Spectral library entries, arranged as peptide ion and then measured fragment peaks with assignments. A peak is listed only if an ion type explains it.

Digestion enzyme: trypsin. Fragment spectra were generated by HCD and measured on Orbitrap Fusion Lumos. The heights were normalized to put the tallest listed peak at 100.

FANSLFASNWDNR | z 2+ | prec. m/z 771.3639
120.08	39	immonium F
159.09	5	immonium W
173.13	3	int SL-CO
174.09	3	int NS-CO
175.12	8	y1
184.07	4	int NS-H2O
186.09	3	int AN
191.12	17	a2
201.12	3	int SL
202.08	9	int NS
219.11	20	b2
233.17	2	int LF-CO
255.11	6	int ANS-H2O
261.16	2	int LF
272.14	3	y2-NH3
273.12	5	int ANS
289.16	29	y2
297.16	6	int NSL-H2O
315.17	8	int NSL
330.18	5	int SLF-H2O
333.16	11	b3
348.19	3	int SLF
392.19	3	a4
402.18	13	b4-H2O
404.19	6	y3
420.19	10	b4
462.24	3	int NSLF
505.28	8	a5
515.26	4	b5-H2O
516.25	5	b5-NH3
533.27	4	b5
590.27	7	y4
704.31	10	y5
774.32	2	y6-NH3
791.35	37	y6
844.37	2	y7-H2O
845.36	4	y7-NH3
862.38	61	y7
991.44	3	y8-H2O
992.43	6	y8-NH3
1009.45	100	y8
1122.54	22	y9
1192.55	2	y10-NH3
1209.57	17	y10
1306.59	3	y11-NH3
1323.61	10	y11
Probability: 0.99